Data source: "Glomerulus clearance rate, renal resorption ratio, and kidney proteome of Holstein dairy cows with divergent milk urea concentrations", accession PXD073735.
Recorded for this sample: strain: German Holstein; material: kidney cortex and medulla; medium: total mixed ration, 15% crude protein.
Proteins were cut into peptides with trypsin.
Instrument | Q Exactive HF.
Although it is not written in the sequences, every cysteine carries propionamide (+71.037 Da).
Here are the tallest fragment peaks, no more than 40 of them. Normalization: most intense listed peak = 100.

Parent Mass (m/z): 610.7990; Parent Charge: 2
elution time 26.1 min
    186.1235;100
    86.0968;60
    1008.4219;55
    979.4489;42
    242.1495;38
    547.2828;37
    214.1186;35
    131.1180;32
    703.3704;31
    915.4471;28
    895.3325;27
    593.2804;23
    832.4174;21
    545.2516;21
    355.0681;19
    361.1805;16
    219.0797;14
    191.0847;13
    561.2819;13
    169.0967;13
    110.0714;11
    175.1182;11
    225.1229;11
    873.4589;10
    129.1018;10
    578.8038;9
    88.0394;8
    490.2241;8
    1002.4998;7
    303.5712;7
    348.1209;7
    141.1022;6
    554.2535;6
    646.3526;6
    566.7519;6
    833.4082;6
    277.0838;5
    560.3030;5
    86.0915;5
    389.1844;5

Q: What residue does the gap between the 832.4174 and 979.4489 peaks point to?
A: The gap comes to 147.0315. The residue that fits is methionine (M) with oxidation, residue mass 147.0354.

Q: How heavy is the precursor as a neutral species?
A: First m/z − 1.00728, then × 2: 1219.583 Da.

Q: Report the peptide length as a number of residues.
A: The peptide has 11 residues.

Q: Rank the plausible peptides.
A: LQM(+15.99)EGVSVGER, 99%

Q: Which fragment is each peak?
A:
* 175.1182 = y1
* 361.1805 = y3
* 547.2828 = y5
* 646.3526 = y6
* 703.3704 = y7
* 832.4174 = y8
* 979.4489 = y9
* 490.2241 = y9++
* 554.2535 = y10++
* 242.1495 = b2
* 389.1844 = b3
* 915.4471 = y9-CH4SO
* 545.2516 = y10-H2O++
* 225.1229 = b2-NH3
* 578.8038 = precursor-CH4SO++
* 86.0968 = imm L/I

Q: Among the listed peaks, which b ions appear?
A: b2 and b3.

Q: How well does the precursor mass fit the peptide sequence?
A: Error in ppm: -2.7 (calculated m/z 610.8006).

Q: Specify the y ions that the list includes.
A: y1, y3, y5, y6, y7, y8, y9 and y10.

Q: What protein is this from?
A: Tetratricopeptide repeat protein 38 (FLJ20699, Q0V7L6), residues 302 to 312 (not unique: other genes encoding it, 1).